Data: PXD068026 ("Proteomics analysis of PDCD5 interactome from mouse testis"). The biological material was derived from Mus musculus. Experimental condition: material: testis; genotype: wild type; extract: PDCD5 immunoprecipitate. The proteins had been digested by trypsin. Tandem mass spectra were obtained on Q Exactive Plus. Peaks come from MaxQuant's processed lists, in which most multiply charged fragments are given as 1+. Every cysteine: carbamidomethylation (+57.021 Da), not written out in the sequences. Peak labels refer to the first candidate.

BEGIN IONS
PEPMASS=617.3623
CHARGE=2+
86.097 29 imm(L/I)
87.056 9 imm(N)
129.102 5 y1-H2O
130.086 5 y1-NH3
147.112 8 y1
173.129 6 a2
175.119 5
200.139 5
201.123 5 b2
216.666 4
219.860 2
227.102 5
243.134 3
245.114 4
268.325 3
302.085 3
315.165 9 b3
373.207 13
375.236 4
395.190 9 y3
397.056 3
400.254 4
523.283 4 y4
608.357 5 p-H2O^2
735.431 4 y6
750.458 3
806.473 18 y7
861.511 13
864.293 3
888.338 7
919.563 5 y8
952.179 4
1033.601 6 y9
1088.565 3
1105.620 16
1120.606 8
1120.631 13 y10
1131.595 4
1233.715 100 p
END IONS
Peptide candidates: {"LSNLALVKPEK, carrying a sodium ion in place of a proton (+21.982 Da) at an undetermined site": 0.90}
Protein match: Programmed cell death protein 5 (Pdcd5, P56812)
Location: 56-66
Protein's organism: Mus musculus
Observed mass: 1232.710 Da